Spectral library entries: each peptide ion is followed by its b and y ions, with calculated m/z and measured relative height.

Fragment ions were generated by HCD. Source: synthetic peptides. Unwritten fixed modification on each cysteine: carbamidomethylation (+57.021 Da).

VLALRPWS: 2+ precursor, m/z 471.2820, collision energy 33
213.160 (16.0) = b2
284.197 (3.0) = b3
389.182 (8.0) = y3
545.283 (5.0) = y4
553.382 (1.0) = b5
658.367 (16.0) = y5
729.404 (100.0) = y6
842.488 (24.0) = y7

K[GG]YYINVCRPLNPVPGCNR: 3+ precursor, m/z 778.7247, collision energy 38
136.074 (28.0) = imm. Y
175.119 (22.0) = y1
289.162 (4.0) = y2
302.137 (3.0) = y5++
406.208 (14.0) = b2
449.193 (4.0) = y3
506.214 (6.0) = y4
603.267 (99.0) = y5
640.338 (8.0) = y11++
682.356 (4.0) = b4
702.335 (5.0) = y6
720.353 (15.0) = y12++
769.888 (17.0) = y13++
799.388 (52.0) = y7
826.909 (55.0) = y14++
883.451 (51.0) = y15++
913.431 (16.0) = y8
964.983 (100.0) = y16++
1026.515 (4.0) = y9
1046.514 (41.0) = y17++
1123.568 (58.0) = y10

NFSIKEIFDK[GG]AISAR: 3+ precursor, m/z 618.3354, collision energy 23
175.119 (3.0) = y1
246.156 (3.0) = y2
262.119 (26.0) = b2
333.188 (22.0) = y3
349.151 (4.0) = b3
380.227 (16.0) = y6++
416.732 (2.0) = b7++
437.741 (12.0) = y7++
446.272 (23.0) = y4
511.275 (12.0) = y8++
517.309 (25.0) = y5
567.817 (2.0) = y9++
590.330 (5.0) = b5
668.848 (11.0) = b10++
696.386 (12.0) = y11++
704.367 (12.0) = b11++
719.372 (3.0) = b6
752.928 (13.0) = y12++
759.447 (3.0) = y6
760.909 (10.0) = b12++
796.444 (100.0) = y13++
804.425 (5.0) = b13++
832.456 (11.0) = b7
839.944 (3.0) = b14++
869.978 (5.0) = y14++
874.474 (5.0) = y7
979.525 (8.0) = b8
1021.543 (3.0) = y8
1094.552 (7.0) = b9

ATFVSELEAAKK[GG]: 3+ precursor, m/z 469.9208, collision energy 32
173.092 (46.0) = b2
261.156 (30.0) = y1
266.166 (3.0) = y4++
320.160 (11.0) = b3
387.229 (9.0) = y6++
389.251 (53.0) = y2
419.229 (7.0) = b4
460.288 (51.0) = y3
495.267 (5.0) = y8++
531.325 (100.0) = y4
660.367 (92.0) = y5
773.452 (69.0) = y6
902.494 (18.0) = y7
989.526 (72.0) = y8
1088.595 (5.0) = y9

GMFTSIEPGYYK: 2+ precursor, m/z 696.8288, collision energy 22
147.113 (9.0) = y1
189.069 (28.0) = b2
310.176 (22.0) = y2
336.138 (31.0) = b3
437.185 (33.0) = b4
473.239 (4.0) = y3
524.217 (11.0) = b5
529.264 (8.0) = y9++
602.798 (59.0) = y10++
627.314 (100.0) = y5
637.301 (13.0) = b6
756.356 (71.0) = y6
766.344 (12.0) = b7
869.440 (59.0) = y7
956.472 (90.0) = y8
1057.520 (81.0) = y9
1083.482 (10.0) = b10
1204.589 (28.0) = y10
1246.545 (4.0) = b11

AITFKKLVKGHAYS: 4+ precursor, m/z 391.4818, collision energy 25
106.050 (22.0) = y1
185.128 (14.0) = b2
269.113 (14.0) = y2
286.176 (2.0) = b3
408.592 (5.0) = b11+++
426.584 (5.0) = y11+++
432.271 (7.0) = b12+++
437.743 (1.0) = y8++
460.266 (100.0) = y12+++
486.626 (5.0) = b13+++
497.961 (29.0) = y13+++
501.790 (3.0) = y9++
534.231 (2.0) = y5
565.838 (13.0) = y10++
612.385 (11.0) = b11++
639.372 (9.0) = y11++
647.903 (11.0) = b12++
662.326 (4.0) = y6
689.896 (8.0) = y12++
874.478 (1.0) = y8
1002.573 (1.0) = y9

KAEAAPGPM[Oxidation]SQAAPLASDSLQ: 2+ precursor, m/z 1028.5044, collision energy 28
147.076 (36.0) = y1
200.139 (4.0) = b2
260.160 (25.0) = y2
329.182 (8.0) = b3
347.193 (6.0) = y3
400.219 (16.0) = b4
462.219 (5.0) = y4
471.256 (100.0) = b5
542.758 (3.0) = b11++
549.251 (12.0) = y5
568.309 (7.0) = b6
578.277 (7.0) = b12++
613.795 (11.0) = b13++
620.289 (13.0) = y6
625.330 (10.0) = b7
662.322 (6.0) = b14++
718.864 (8.0) = b15++
722.383 (2.0) = b8
733.373 (2.0) = y7
754.382 (11.0) = b16++
797.898 (2.0) = b17++
830.425 (73.0) = y8
855.412 (3.0) = b18++
869.419 (7.0) = b9
898.928 (7.0) = b19++
901.463 (15.0) = y9
955.470 (5.0) = b20++
956.451 (4.0) = b10
972.500 (3.0) = y10
1084.509 (10.0) = b11
1155.546 (16.0) = b12
1187.590 (1.0) = y12
1226.583 (61.0) = b13
1436.720 (5.0) = b15
1507.757 (5.0) = b16
1585.753 (5.0) = y16

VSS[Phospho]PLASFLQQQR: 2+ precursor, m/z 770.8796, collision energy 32
175.119 (10.0) = y1
303.178 (8.0) = y2
431.236 (14.0) = y3
559.295 (26.0) = y4
594.330 (33.0) = y10++
672.379 (30.0) = y5
819.447 (35.0) = y6
906.479 (100.0) = y7
977.516 (77.0) = y8
1090.600 (18.0) = y9
1187.653 (34.0) = y10

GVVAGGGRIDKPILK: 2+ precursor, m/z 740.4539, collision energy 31
147.113 (36.4) = y1
157.097 (18.2) = b2
256.166 (45.5) = b3
260.197 (63.6) = y2
327.203 (9.1) = b4
470.334 (63.6) = y4
554.317 (18.2) = b12++
598.429 (54.5) = y5
610.859 (18.2) = b13++
612.875 (18.2) = y12++
654.368 (9.1) = b8
667.401 (36.4) = b14++
882.479 (100.0) = b10
1010.574 (72.7) = b11
1220.711 (27.3) = b13
1224.742 (27.3) = y12

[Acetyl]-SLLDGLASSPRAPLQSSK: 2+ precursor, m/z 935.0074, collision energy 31
147.113 (19.8) = y1
234.145 (24.7) = y2
243.134 (55.5) = b2
321.177 (40.7) = y3
356.218 (74.1) = b3
449.235 (13.6) = y4
471.245 (24.7) = b4
492.285 (2.5) = y9++
528.266 (100.0) = b5
535.801 (3.7) = y10++
562.320 (3.7) = y5
570.306 (2.5) = b11++
579.317 (9.9) = y11++
614.836 (22.2) = y12++
641.350 (39.5) = b6
659.372 (23.4) = y6
671.378 (12.3) = y13++
699.889 (98.7) = y14++
712.388 (14.8) = b7
730.409 (8.6) = y7
757.402 (22.2) = y15++
799.420 (2.5) = b8
813.944 (22.2) = y16++
870.486 (8.6) = y17++
886.510 (4.9) = y8
983.563 (51.8) = y9
1070.595 (29.6) = y10
1139.605 (11.1) = b11
1157.627 (64.2) = y11
1210.643 (12.3) = b12
1228.664 (62.9) = y12
1307.695 (1.2) = b13
1341.749 (9.9) = y13
1398.770 (25.9) = y14
1420.779 (7.4) = b14
1513.797 (30.9) = y15
1548.838 (6.2) = b15
1626.881 (3.7) = y16
1635.870 (2.5) = b16
1722.902 (2.5) = b17

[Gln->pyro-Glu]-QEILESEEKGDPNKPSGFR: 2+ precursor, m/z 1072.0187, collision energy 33
175.119 (7.0) = y1
241.082 (2.0) = b2
322.187 (1.0) = y2
354.166 (28.0) = b3
379.209 (3.0) = y3
466.241 (3.0) = y4
467.250 (25.0) = b4
563.294 (44.0) = y5
596.293 (10.0) = b5
601.817 (7.0) = y11++
666.339 (5.0) = y12++
683.325 (2.0) = b6
691.389 (7.0) = y6
730.860 (2.0) = y13++
774.376 (9.0) = y14++
805.432 (2.0) = y7
838.897 (3.0) = y15++
839.402 (4.0) = b15++
895.439 (3.0) = y16++
902.484 (100.0) = y8
951.981 (1.0) = y17++
1017.511 (4.0) = y9
1074.533 (18.0) = y10
1126.526 (2.0) = b10
1202.628 (7.0) = y11
1241.553 (17.0) = b11
1331.670 (5.0) = y12
1460.713 (2.0) = y13
1547.745 (6.0) = y14
1580.744 (2.0) = b14
1676.787 (3.0) = y15
1677.797 (3.0) = b15